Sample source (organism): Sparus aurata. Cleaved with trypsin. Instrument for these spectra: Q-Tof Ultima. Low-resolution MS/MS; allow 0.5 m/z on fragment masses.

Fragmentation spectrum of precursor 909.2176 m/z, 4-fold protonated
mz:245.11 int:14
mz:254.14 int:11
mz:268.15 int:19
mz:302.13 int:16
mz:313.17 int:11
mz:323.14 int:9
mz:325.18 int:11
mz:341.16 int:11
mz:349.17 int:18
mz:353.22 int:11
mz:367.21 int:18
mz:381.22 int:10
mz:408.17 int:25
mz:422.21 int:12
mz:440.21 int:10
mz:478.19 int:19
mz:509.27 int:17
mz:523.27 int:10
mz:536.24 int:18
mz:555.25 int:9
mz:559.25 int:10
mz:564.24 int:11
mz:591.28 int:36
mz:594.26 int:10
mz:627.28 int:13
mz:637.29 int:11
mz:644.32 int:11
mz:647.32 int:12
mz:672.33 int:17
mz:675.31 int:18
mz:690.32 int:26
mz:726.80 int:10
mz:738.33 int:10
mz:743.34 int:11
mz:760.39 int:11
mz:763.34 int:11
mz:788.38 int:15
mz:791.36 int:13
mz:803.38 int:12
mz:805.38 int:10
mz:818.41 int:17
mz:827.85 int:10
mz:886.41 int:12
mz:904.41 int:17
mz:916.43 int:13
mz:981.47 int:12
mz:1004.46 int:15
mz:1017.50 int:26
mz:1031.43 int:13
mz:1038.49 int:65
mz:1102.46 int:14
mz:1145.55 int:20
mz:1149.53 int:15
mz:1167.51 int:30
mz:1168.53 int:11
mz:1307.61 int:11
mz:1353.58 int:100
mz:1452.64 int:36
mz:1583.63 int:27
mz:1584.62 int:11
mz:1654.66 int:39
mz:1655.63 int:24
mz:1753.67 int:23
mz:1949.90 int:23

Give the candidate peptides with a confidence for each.
TKPFYPGLLQYMTSGPVVAMVWEGYKVIESSR - 99%

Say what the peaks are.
{"y2-NH3": 245.11, "y3": 349.17, "y4": 478.19, "b9^2+": 509.27, "y5": 591.28, "b5": 637.29, "y6-H2O": 672.33, "y6": 690.32, "a7": 763.34, "b7": 791.36, "y7": 818.41, "y14^2+": 827.85, "b8-H2O": 886.41, "b8": 904.41, "y8": 981.47, "y18^2+": 1004.46, "b9": 1017.50, "y9": 1038.49, "b10": 1145.55, "y10-H2O": 1149.53, "y10": 1167.51, "y10 isotope": 1168.53, "y11": 1353.58, "y12": 1452.64, "y13": 1583.63, "y13 isotope": 1584.62, "y14": 1654.66, "y14 isotope": 1655.63, "y15": 1753.67, "y17": 1949.90}

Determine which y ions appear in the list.
y3, y4, y5, y6, y7, y8, y9, y10, y11, y12, y13, y14, y15, y17 and y18.

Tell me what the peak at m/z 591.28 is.
You are looking at y5 at m/z 591.28, which corresponds to the last 5 residues (IESSR), charge 1+.

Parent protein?
Nucleoside diphosphate kinase (NME4, A0A671W9T0), residues 97 to 128.